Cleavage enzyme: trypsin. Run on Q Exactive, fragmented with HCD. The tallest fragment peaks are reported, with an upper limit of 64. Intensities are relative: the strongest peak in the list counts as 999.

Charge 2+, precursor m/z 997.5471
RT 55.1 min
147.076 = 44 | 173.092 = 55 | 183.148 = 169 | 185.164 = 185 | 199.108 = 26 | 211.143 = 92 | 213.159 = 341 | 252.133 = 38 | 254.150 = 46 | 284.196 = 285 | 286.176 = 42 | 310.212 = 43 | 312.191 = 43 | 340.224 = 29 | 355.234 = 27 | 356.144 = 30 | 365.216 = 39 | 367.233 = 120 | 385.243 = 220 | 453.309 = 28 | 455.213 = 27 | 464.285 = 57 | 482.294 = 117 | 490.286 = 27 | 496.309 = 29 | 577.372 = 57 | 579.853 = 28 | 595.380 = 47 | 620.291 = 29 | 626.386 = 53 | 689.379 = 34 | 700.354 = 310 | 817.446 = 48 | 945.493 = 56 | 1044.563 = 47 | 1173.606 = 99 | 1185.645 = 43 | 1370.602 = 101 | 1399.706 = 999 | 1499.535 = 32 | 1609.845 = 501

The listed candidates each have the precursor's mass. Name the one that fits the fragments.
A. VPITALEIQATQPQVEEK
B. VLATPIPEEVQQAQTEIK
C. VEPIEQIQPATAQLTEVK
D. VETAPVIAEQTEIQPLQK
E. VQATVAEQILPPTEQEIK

B (VLATPIPEEVQQAQTEIK). Counting the matched b and y ions gives 5 for A, 14 for B, 1 for C, 0 for D and 0 for E.

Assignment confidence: 99%
Annotated peaks: 173.092: int. AT, 183.148: int. PI-CO, 185.164: a2, 199.108: int. TP, 211.143: int. PI, 213.159: b2, 284.196: b3, 286.176: int. LAT, 312.191: int. TPI, 356.144: int. PEE, 367.233: b4-H2O, 385.243: b4, 455.213: int. PEEV, 464.285: b5-H2O, 482.294: b5, 490.286: y4, 577.372: b6-H2O, 595.380: b6, 689.379: y6, 700.354: y12²⁺, 817.446: y7, 945.493: y8, 1044.563: y9, 1173.606: y10, 1399.706: y12, 1609.845: y14